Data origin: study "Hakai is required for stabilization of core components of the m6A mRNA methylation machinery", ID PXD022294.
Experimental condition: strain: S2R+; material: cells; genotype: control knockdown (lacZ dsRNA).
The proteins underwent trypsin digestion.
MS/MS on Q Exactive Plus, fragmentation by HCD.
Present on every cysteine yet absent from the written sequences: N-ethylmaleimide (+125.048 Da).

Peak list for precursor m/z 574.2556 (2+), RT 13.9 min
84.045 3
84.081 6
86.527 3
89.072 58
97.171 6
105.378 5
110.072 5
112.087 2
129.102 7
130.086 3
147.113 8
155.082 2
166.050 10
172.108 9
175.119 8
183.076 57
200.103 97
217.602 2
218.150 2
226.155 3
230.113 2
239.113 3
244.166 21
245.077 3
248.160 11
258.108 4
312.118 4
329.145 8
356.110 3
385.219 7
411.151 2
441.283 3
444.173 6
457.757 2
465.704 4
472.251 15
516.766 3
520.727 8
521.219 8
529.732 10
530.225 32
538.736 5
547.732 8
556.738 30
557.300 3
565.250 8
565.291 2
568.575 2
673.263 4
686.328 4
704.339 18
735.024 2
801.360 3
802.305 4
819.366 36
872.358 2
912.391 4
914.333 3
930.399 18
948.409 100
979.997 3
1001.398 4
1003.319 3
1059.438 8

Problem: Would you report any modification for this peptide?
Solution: No, none to report.

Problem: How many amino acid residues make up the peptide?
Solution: Peptide length = 10 residues.

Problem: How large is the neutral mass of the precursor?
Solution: From (m/z − 1.00728) × 2 we get 1146.497 Da.

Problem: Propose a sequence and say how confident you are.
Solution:
#1 AQEDMTSHTK (confidence 0.99)

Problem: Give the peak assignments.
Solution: 147.113: y(1) +K, 248.160: y(2) +T, 385.219: y(3) +H, 472.251: y(4) +S, 704.339: y(6) +MT, 819.366: y(7) +D, 948.409: y(8) +E, 538.736: y(9)++ +Q, 200.103: b(2) +AQ, 329.145: b(3) +E, 444.173: b(4) +D, 1001.398: b(9), 129.102: y(1)-H2O, 130.086: y(1)-NH3, 686.328: y(6)-H2O, 801.360: y(7)-H2O, 930.399: y(8)-H2O, 465.704: y(8)-H2O++, 1059.438: y(9)-NH3, 529.732: y(9)-H2O++, 530.225: y(9)-NH3++, 183.076: b(2)-NH3, 312.118: b(3)-NH3, 172.108: a(2), 565.250: parent-H2O++, 230.113: internal QE-CO, 239.113: internal HT, 245.077: internal ED, 258.108: internal QE, 84.045: E-H2O immonium, 84.081: K-NH3 immonium, 110.072: H immonium

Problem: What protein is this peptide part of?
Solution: Bifunctional glutamate/proline--tRNA ligase (GluProRS, P28668), residues 1616 to 1625; the same sequence is also encoded elsewhere (other genes: 1).